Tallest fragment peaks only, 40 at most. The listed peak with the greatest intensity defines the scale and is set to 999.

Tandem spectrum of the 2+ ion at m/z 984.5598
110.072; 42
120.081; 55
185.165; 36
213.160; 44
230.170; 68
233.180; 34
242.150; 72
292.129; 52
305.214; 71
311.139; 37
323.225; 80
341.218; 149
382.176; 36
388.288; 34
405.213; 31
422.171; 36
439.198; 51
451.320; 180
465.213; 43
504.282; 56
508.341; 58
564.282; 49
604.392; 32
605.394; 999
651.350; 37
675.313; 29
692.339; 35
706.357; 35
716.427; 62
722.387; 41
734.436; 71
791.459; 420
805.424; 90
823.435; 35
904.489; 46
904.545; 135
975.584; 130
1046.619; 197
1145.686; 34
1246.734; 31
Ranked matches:
#1 VIQYFATVAAIGEPGK[+304.2071] (confidence 99%)
Chemical formula: C86[13C]7H147N19[15N]2O25; Theoretical neutral mass: 1967.1053 Da; Precursor mass error: -0.1 ppm; Matched intensity: 86%; Backbone bonds with an ion: 14 of 15; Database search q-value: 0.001; Species: Python bivittatus; Neutral mass: 1967.105 Da; Order taken from the database: V1-I2
Fragment annotation:
110.072; 42 ?
120.081; 55 F immonium
185.165; 36 a2+
213.160; 44 b2+
230.170; 68 ?
233.180; 34 ?
242.150; 72 internal-IQ
292.129; 52 internal-QY
305.214; 71 intact tag
311.139; 37 internal-YF
323.225; 80 ?
341.218; 149 b3+
382.176; 36 internal-YFA
388.288; 34 ?
405.213; 31 internal-IQY
422.171; 36 ?
439.198; 51 internal-QYF
451.320; 180 y1+
465.213; 43 ?
504.282; 56 b4+
508.341; 58 y2+
564.282; 49 ?
604.392; 32 ?
605.394; 999 y3+
651.350; 37 b5+
675.313; 29 ?
692.339; 35 ?
706.357; 35 ?
716.427; 62 y4-H2O+
722.387; 41 b6+
734.436; 71 y4+
791.459; 420 y5+
805.424; 90 b7-H2O+
823.435; 35 b7+
904.489; 46 b8-H2O+
904.545; 135 y6+
975.584; 130 y7+
1046.619; 197 y8+
1145.686; 34 y9+
1246.734; 31 y10+

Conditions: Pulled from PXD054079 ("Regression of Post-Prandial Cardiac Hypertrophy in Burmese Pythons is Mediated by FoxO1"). Derived from Python bivittatus. Recorded for this sample: material: heart ventricle tissue; mixed: pooled feeding timepoints (TMT multiplex). Digestion enzyme: trypsin. The instrument used was Q Exactive HF-X. Fragments with a clear isotope pattern were recalculated as singly charged ions.